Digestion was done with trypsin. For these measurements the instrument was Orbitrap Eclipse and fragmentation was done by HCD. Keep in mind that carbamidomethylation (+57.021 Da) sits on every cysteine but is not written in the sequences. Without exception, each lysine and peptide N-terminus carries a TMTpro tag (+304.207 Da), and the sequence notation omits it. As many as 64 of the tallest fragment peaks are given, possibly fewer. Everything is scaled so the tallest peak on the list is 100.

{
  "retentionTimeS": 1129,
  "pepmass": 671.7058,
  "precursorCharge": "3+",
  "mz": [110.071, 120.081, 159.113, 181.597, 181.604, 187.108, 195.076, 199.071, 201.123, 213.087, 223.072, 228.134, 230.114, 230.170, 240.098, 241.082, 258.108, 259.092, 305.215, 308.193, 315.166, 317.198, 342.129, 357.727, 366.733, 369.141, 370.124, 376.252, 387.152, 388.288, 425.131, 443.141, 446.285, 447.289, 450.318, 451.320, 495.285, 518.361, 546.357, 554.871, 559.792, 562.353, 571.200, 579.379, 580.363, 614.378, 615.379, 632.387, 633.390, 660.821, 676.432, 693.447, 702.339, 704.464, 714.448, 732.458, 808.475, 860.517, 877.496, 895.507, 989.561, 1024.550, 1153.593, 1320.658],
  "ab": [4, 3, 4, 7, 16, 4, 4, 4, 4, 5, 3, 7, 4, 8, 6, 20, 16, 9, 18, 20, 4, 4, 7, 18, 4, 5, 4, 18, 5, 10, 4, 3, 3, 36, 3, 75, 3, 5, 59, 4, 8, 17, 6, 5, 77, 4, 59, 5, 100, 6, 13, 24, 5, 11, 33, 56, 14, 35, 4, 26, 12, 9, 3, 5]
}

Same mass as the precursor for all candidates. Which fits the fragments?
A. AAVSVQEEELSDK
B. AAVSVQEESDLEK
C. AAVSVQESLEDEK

B: AAVSVQEESDLEK. Matched b and y ions stand at 11 for A, 15 for B and 11 for C.

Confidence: 0.99
Peaks accounted for:
451.32 → y1
580.36 → y2
693.45 → y3
808.48 → y4
895.51 → y5
1024.55 → y6
1153.59 → y7
376.25 → b1
447.29 → b2
546.36 → b3
633.39 → b4
732.46 → b5
860.52 → b6
989.56 → b7
1320.66 → b10
562.35 → y2-H2O
877.50 → y5-H2O
615.38 → b4-H2O
714.45 → b5-H2O
518.36 → a3
704.46 → a5
159.11 → internal-VS-CO
187.11 → internal-VS
228.13 → internal-VQ
230.11 → internal-QE-CO
240.10 → internal-QE-H2O
241.08 → internal-EE-H2O
258.11 → internal-QE
259.09 → internal-EE
315.17 → internal-SVQ
369.14 → internal-QEE-H2O
387.15 → internal-QEE
305.22 → intact tag